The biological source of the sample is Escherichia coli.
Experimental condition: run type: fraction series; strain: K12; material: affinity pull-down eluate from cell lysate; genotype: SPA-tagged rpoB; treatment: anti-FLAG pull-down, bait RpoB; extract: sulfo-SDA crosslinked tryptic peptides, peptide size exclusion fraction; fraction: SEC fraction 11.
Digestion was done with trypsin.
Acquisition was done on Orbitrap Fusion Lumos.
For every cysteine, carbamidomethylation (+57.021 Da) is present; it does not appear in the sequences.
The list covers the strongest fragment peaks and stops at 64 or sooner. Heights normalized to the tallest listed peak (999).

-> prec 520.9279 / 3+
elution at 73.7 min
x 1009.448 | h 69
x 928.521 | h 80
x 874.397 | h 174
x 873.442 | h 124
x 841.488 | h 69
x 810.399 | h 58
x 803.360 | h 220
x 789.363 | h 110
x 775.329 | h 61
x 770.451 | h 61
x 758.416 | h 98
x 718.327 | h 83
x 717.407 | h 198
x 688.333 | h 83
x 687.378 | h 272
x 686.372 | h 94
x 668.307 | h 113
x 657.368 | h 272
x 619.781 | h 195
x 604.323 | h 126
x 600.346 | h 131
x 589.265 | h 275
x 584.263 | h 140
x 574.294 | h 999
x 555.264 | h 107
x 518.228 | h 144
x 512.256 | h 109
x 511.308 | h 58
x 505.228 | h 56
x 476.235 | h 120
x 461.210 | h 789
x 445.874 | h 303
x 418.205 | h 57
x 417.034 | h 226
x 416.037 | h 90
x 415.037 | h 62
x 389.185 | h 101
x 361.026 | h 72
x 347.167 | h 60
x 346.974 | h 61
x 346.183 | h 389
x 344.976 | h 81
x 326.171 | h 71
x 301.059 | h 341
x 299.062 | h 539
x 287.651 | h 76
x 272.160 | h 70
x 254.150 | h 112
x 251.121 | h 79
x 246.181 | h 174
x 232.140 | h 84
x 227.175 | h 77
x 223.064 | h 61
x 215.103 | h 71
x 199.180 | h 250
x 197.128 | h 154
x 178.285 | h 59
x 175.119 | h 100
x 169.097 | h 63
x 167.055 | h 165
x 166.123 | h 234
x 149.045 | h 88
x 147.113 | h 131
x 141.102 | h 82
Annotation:
  574.294 y5
  461.210 y4
  346.183 y3
  589.265 b5
  687.378 y6
  803.360 b7
  874.397 b8
  197.128 b2-CH4SO
  518.228 b4
  873.442 y8
  389.185 b3
  175.119 y1
  758.416 y7
  232.140 y2
  688.333 b6
  287.651 y5++
  810.399 b8-CH4SO
Interpretation: M[Oxidation]LQEAVDALLDNGR
Confidence in the match: confident
Close rivals: none close
PTMs: oxidation on M1 | Molecular formula: C64H109N19O24S | Calculated mass: 1559.7614 Da | Mass error: +0.3 ppm | Cleavages seen: 11 of 13 | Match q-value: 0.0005 | From protein: DNA-directed RNA polymerase subunit beta' (rpoC, P0A8T8) | Position in protein: 298-311 | Protein's organism: Escherichia coli | Observed mass: 1559.762 Da | Order not shown by the fragments: M1-Q3